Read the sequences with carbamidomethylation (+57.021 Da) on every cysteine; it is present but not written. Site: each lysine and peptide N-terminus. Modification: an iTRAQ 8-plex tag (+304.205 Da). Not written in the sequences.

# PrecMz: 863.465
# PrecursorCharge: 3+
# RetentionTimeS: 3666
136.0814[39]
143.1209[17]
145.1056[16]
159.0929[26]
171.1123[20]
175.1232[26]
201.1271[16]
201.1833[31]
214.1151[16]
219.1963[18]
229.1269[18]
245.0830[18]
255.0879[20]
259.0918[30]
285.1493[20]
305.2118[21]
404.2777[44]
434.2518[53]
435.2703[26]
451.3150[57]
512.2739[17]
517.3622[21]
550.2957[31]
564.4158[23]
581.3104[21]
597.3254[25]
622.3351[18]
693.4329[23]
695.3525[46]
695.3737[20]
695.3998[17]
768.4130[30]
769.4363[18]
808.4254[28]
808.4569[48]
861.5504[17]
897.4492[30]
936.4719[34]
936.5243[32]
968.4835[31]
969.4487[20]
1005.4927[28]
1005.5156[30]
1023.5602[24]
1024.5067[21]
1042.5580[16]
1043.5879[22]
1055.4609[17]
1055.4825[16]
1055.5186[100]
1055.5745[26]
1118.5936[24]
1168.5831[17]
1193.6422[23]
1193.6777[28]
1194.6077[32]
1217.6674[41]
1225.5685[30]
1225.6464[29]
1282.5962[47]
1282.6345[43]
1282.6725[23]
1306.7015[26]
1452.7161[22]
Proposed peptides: {"EFNLQSLGIGGLSAEFADIFR": 0.99}
Modifications: only the fixed ones | Monoisotopic mass: 2587.3589 Da | Share of listed intensity explained: 33% | Cleavages seen: 14 of 20 | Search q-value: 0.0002 | Neutral mass: 2587.373 Da
Explained peaks: cleaved tag = 305.2118, b1 = 434.2518, y3 = 435.2703, y4 = 550.2957, b3 = 695.3737, y6 = 768.4130, b4 = 808.4569, y7 = 897.4492, b5 = 936.5243, y8 = 968.4835, b6-H2O = 1005.5156, b6 = 1023.5602, y9 = 1055.5186, b7-H2O = 1118.5936, y10 = 1168.5831, b8 = 1193.6422, y12 = 1282.6345

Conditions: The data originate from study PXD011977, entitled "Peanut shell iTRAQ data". The biological material was derived from Arachis hypogaea. Sample conditions: run type: fraction series; material: shell; extract: high-pH reversed-phase peptide fraction; itraq channels: mixed treatment conditions. Protein cleavage by trypsin. Instrument for these spectra: TripleTOF 5600.